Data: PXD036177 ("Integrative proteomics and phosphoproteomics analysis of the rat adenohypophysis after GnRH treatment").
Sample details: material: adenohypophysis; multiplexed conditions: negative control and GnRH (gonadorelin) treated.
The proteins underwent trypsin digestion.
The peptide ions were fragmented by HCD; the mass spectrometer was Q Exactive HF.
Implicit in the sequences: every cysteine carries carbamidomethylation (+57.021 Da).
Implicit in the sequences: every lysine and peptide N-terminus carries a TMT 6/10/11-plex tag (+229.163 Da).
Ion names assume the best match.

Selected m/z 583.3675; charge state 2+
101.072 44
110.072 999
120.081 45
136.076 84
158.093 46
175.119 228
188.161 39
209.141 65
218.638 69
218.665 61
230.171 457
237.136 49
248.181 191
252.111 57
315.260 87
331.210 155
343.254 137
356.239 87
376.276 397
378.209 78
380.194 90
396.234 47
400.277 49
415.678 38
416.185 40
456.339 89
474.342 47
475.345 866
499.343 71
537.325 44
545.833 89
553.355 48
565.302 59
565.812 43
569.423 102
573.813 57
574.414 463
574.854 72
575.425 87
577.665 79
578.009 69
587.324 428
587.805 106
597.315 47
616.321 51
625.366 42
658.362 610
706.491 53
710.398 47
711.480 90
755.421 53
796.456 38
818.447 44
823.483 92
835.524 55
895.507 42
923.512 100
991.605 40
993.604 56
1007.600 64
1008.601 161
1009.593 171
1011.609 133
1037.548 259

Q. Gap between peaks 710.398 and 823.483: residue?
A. For a gap of 113.085, the match is leucine or isoleucine (L/I), with residue mass 113.084.

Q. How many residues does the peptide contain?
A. A total of 8 residues.

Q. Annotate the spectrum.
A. 110.072 -> H immonium, 230.171 -> cleaved tag, 175.119 -> y1, 331.210 -> y3, 343.254 -> b1, 569.423 -> b3, 823.483 -> y7, 380.194 -> IHE internal, 456.339 -> b2, 315.260 -> a1, 574.854 -> prec-NH3^2, 835.524 -> b5, 706.491 -> b4, 710.398 -> y6, 597.315 -> y5, 158.093 -> y1-NH3, 991.605 -> b7

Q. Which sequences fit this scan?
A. LLIHEGVR, firm, 98%

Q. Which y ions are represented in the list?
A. y1, y3, y5, y6 and y7.

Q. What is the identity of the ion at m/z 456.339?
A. Identity of m/z 456.339: b2 - the first 2 residues (LL), charge 1+.

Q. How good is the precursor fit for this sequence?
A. Referenced to the computed m/z of 583.3664, the error is +1.9 ppm.

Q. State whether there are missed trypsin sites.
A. No.